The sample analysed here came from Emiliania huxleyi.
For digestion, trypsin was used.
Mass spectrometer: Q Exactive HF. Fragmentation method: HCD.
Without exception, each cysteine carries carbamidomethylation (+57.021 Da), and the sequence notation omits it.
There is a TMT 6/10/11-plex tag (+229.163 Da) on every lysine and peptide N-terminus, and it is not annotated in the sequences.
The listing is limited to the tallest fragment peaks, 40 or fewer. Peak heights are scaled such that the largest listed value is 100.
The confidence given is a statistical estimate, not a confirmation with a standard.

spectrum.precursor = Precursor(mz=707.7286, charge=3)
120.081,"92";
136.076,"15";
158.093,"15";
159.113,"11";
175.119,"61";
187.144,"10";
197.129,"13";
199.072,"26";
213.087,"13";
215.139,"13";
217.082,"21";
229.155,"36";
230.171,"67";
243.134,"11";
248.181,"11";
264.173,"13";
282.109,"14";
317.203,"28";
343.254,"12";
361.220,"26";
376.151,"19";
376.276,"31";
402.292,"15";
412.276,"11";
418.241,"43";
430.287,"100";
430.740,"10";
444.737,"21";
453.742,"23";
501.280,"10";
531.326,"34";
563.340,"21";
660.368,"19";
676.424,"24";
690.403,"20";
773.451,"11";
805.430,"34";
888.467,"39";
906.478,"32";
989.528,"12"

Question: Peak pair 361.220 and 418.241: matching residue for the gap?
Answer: Gap: 57.021 | Match: glycine (G) | Residue mass: 57.021

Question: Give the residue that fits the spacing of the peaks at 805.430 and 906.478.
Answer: The distance between the peaks is 101.048, which fits the residue mass of threonine (T), 101.048.

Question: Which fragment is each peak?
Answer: 136.076 (imm(Y)), 158.093 (y1-NH3), 175.119 (y1), 187.144 (int TL-CO), 197.129 (int TL-H2O), 199.072 (int DT-H2O), 215.139 (int TL), 217.082 (int DT), 230.171 (whole tag), 243.134 (int EL), 317.203 (b1), 361.220 (y3), 376.151 (int PYD), 402.292 (a2), 412.276 (b2-H2O), 418.241 (y4), 430.287 (b2), 531.326 (y5), 660.368 (y6), 690.403 (b4), 773.451 (y7), 805.430 (b5), 888.467 (b6-H2O), 906.478 (b6), 989.528 (y9)

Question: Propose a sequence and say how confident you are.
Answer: SLPYDTLLSELEIGSVR
Reliability: 99%

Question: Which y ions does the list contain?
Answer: y1, y3, y4, y5, y6, y7 and y9.

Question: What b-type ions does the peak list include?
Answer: b1, b2, b4, b5 and b6.

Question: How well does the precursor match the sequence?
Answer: The m/z should be 707.7262 in theory, so the error is +3.4 ppm.

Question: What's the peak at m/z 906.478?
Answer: Ion: b6. m/z: 906.478. Corresponds to the first 6 residues (SLPYDT), charge 1+.